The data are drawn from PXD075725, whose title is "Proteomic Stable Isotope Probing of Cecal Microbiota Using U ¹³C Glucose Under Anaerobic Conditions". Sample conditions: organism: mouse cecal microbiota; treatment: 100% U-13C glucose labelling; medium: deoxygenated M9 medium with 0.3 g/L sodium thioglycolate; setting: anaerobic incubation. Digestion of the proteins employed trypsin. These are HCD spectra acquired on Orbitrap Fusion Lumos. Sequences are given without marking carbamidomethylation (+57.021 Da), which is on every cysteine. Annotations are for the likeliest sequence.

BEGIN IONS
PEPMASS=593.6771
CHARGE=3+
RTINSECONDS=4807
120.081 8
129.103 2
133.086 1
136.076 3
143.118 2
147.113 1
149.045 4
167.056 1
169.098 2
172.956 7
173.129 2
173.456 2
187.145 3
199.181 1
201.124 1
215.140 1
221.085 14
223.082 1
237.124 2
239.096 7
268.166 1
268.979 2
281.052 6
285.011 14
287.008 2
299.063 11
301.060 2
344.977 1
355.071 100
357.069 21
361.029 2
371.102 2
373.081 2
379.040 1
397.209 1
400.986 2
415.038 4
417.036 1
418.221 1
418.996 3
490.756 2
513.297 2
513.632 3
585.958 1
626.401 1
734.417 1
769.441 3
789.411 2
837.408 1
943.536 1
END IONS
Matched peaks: [(120.08, "Imm-F"), (129.10, "y1-H2O+"), (147.11, "y1+"), (513.30, "y10-NH3++"), (769.44, "y15++"), (943.54, "y9+")]
Sequences that fit:
1. AGIPAVEVVFTILHAGGK (low)
Observed mass: 1778.009 Da